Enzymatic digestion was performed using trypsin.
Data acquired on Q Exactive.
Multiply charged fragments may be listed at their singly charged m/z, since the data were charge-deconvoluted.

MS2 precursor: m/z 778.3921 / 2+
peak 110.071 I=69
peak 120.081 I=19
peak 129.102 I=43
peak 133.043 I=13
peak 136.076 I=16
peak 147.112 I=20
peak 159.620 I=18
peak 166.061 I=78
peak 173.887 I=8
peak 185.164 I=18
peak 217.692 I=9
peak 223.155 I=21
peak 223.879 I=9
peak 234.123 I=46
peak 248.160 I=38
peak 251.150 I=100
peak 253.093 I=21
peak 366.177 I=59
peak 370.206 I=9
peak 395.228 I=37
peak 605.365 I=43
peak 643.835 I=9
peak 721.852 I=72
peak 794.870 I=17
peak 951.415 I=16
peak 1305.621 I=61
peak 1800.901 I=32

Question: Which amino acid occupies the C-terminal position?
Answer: Lysine (K).

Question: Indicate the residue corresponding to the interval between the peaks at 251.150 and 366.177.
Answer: The observed gap, 115.027, agrees with the residue mass of aspartate (D), 115.027.

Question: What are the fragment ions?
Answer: y1 at 147.112, y2 at 248.160, y3 at 395.228, y5 at 605.365, y11 at 1305.621, y12 2+ at 721.852, b2 at 251.150, b3 at 366.177, b8 at 951.415, y1-H2O at 129.102, a2 at 223.155, internal-HD at 253.093, immonium H at 110.071, immonium F at 120.081

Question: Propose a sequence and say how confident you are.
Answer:
1) IHDINDNEPIFTK | high

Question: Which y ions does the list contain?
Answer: y1, y2, y3, y5, y11 and y12.

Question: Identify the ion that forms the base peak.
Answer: At m/z 251.150 the ion is b2, which denotes the first 2 residues (IH), charge 1+.

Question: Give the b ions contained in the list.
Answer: b2, b3 and b8.

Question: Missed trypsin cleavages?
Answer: Missed cleavages: none.